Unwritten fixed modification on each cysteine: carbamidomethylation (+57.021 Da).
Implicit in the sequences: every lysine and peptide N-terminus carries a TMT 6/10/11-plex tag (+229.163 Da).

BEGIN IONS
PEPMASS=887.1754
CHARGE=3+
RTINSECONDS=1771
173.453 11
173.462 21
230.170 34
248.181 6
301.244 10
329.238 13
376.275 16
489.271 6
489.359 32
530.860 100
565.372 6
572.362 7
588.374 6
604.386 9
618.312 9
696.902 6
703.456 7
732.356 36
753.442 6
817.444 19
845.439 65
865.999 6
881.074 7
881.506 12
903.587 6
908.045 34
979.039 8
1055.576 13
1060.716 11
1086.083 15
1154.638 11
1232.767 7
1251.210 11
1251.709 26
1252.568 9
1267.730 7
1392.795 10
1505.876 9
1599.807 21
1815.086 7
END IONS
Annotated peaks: 376.275: y1, 489.359: y2, 604.386: y3, 703.456: y4, 1060.716: y5, 530.860: y5 2+, 588.374: y6 2+, 1232.767: y7, 1392.795: y8, 696.902: y8 2+, 1505.876: y9, 753.442: y9 2+, 1815.086: y12, 908.045: y12 2+, 329.238: b1, 489.271: b2, 618.312: b3, 732.356: b4, 845.439: b5, 1055.576: b7, 1154.638: b8, 1267.730: b9, 1599.807: b12, 979.039: b13 2+, 1086.083: b15 2+, 301.244: a1, 817.444: a5, 881.506: p-NH3 3+, 572.362: int. N[+0.9840]KV, 230.170: cleaved tag
Putative peptide: VCENIPIVLCGN[+0.9840]KVDIK, probability 0.99
Mods: deamidation on N12; Calculated mass: 2658.5057 Da; Share of listed intensity explained: 83%; Cleavages seen: 15 of 16; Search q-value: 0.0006; Source protein: GTP-binding nuclear protein Ran (RAN, P62826); Residues: 111-127; Order not shown by the fragments: P6-I7

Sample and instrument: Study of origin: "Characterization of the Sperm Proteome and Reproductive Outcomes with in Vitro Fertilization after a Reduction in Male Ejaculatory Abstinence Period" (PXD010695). Organism(s): Homo sapiens. Sample conditions: material: sperm from semen; clinical group: normal. The proteins underwent trypsin digestion. Recorded with HCD fragmentation (instrument: Orbitrap Fusion).